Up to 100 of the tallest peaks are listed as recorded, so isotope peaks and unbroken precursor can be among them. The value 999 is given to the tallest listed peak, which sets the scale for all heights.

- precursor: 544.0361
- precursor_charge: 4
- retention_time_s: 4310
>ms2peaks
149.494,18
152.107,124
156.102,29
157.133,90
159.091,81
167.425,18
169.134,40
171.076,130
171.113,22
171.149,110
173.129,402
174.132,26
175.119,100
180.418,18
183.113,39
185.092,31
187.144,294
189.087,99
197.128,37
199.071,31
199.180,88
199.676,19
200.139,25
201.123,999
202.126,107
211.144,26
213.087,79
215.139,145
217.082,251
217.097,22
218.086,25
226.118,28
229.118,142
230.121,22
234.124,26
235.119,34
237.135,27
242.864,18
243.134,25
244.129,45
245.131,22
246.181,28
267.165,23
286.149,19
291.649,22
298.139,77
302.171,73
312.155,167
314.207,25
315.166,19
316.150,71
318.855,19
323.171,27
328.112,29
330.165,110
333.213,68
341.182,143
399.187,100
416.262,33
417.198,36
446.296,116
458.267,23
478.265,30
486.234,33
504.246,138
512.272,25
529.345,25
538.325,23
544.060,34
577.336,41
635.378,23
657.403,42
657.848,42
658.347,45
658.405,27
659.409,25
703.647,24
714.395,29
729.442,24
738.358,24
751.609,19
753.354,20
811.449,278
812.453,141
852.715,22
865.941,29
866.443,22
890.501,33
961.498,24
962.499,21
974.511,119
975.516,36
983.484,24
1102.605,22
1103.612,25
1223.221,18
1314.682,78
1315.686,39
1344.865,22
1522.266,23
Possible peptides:
1) LTDISLTDPDKYPHMLSVK | secure
Bond coverage: 12 of 18
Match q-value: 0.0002
Neutral mass: 2172.115 Da
Peak annotations: 246.181: y2+ +VK | 333.213: y3+ +S | 446.296: y4+ +L | 577.336: y5+ +M | 714.395: y6+ +H | 811.449: y7+ +P | 974.511: y8+ +Y | 1102.605: y9+ +K | 1314.682: y11+ +PD | 657.848: y11++ | 865.941: y15++ | 215.139: b2+ +LT | 330.165: b3+ +D | 197.128: b2-H2O+ | 312.155: b3-H2O+ | 512.272: b5-H2O+ | 187.144: a2+ | 302.171: a3+ | 298.139: DIS-H2O internal | 314.207: ISL internal | 316.150: DIS internal | 328.112: DPD internal | 341.182: PDK internal | 417.198: TDIS internal | 504.246: PDKY internal | 738.358: PDKYPH internal | 658.347: y11++ isotope | 812.453: y7+ isotope | 866.443: y15++ isotope | 975.516: y8+ isotope | 1103.612: y9+ isotope | 1315.686: y11+ isotope

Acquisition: Digestion of the proteins employed trypsin. Acquired on Q Exactive.